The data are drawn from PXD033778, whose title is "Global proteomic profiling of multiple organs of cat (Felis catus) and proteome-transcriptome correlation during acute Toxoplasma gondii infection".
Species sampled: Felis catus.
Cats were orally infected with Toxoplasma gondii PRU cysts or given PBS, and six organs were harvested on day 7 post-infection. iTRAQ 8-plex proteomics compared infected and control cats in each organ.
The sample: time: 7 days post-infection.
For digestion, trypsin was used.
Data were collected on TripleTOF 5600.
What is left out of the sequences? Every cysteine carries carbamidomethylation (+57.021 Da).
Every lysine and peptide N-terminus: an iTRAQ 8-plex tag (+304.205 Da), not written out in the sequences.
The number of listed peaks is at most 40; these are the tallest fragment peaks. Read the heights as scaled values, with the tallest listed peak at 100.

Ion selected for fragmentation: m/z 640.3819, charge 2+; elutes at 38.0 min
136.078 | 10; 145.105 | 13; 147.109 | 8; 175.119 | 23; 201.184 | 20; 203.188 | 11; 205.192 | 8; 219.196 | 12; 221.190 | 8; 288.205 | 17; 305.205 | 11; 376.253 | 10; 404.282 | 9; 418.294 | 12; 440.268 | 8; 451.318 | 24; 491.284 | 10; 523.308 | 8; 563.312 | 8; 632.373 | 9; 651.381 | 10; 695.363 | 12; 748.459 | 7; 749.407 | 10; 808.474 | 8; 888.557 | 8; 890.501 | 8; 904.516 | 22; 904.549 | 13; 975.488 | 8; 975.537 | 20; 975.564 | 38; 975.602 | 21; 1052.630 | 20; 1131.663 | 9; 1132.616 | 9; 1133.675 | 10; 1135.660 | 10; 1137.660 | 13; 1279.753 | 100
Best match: AFQIVELR
Probability: 0.98
Elemental formula: C52[13C]7H98N15[15N]O15; Intensity explained: 18%; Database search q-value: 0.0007; Source protein: SUN domain-containing protein (SUN1, A0ABI7WBF6); Protein's organism: Felis catus; Measured neutral mass: 1278.749 Da
Ions assigned:
136.078 | 10 [unknown]; 145.105 | 13 [unknown]; 147.109 | 8 [unknown]; 175.119 | 23 [y1]; 201.184 | 20 [unknown]; 203.188 | 11 [unknown]; 205.192 | 8 [unknown]; 219.196 | 12 [unknown]; 221.190 | 8 [unknown]; 288.205 | 17 [y2]; 305.205 | 11 [unknown]; 376.253 | 10 [b1]; 404.282 | 9 [unknown]; 418.294 | 12 [unknown]; 440.268 | 8 [unknown]; 451.318 | 24 [unknown]; 491.284 | 10 [unknown]; 523.308 | 8 [b2]; 563.312 | 8 [unknown]; 632.373 | 9 [unknown]; 651.381 | 10 [b3]; 695.363 | 12 [unknown]; 748.459 | 7 [unknown]; 749.407 | 10 [unknown]; 808.474 | 8 [unknown]; 888.557 | 8 [unknown]; 890.501 | 8 [unknown]; 904.516 | 22 [y7]; 904.549 | 13 [unknown]; 975.488 | 8 [unknown]; 975.537 | 20 [b6-NH3]; 975.564 | 38 [unknown]; 975.602 | 21 [unknown]; 1052.630 | 20 [unknown]; 1131.663 | 9 [unknown]; 1132.616 | 9 [unknown]; 1133.675 | 10 [unknown]; 1135.660 | 10 [unknown]; 1137.660 | 13 [unknown]; 1279.753 | 100 [unknown]